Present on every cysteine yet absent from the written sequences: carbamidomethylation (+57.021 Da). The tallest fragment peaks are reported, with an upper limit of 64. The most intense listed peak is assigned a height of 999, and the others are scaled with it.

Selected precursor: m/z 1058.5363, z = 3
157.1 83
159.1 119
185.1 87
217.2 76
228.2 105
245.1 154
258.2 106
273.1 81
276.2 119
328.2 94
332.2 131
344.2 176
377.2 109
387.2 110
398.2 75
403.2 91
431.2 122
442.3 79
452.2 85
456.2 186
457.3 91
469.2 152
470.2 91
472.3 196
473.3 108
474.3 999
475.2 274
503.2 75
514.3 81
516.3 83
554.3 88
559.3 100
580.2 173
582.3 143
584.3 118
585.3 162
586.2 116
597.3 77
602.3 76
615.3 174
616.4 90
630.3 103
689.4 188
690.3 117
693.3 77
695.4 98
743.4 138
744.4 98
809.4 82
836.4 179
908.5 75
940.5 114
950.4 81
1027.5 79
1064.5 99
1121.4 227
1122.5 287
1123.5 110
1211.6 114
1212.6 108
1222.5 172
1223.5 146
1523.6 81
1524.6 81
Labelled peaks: y2+ +EK (276.2), y3+ +T (377.2), y4+ +P (474.3), y5+ +Q (602.3), y6+ +S (689.4), y7+ +F (836.4), y8+ +N (950.4), y9+ +N (1064.5), y10+ +G (1121.4), y11+ +T (1222.5), y13+ +DW (1523.6), b2+ +AI (185.1), b5+ +SPF (516.3), b6+ +V (615.3), b7+ +Q (743.4), b12+ (1211.6), b19++ (1027.5), y4-H2O+ (456.2), y5-H2O+ (584.3), b6-H2O+ (597.3), a2+ (157.1), immonium W (159.1), y4+ isotope (475.2), b6+ isotope (616.4), b12+ isotope (1212.6), y11+ isotope (1223.5), y13+ isotope (1524.6)
Matches:
1. AISPFVQPVSNAILNVDWTGNNFSQPTEK	secure, 99%
Modifications: none
Explained intensity: 50%
Bond coverage: 16 of 28
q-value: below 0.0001
Protein match: Anion-transporting ATPase (Tery_0875, Q117P6)
Precursor neutral mass: 3172.587 Da

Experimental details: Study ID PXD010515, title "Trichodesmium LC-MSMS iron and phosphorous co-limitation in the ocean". Sampled organism(s): Trichodesmium erythraeum IMS101. The sample: strain: IMS101. Proteins were proteolysed with trypsin. The mass spectrometer used for acquisition was Orbitrap Fusion. Fragment masses are of low resolution, good to about 0.5 m/z.